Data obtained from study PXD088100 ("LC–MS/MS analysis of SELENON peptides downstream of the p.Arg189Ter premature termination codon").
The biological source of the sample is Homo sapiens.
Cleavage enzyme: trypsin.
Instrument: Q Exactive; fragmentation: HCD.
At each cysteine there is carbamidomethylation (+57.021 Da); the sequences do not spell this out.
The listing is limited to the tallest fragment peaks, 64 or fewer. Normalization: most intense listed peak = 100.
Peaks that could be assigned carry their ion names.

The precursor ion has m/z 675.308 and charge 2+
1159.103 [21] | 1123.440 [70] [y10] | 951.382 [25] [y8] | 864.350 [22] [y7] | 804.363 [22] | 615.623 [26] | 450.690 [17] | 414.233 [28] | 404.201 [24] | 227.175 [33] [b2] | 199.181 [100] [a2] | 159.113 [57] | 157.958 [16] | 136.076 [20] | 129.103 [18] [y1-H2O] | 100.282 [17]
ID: LLGDSDSEEEQK
Confidence in the match: 90%
Competing matches: -
PTMs: none
Elemental formula: C54H88N14O26
Intensity explained: 52%
Bond coverage: 3 of 11
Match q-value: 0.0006
Protein's organism: Homo sapiens
Neutral mass: 1348.601 Da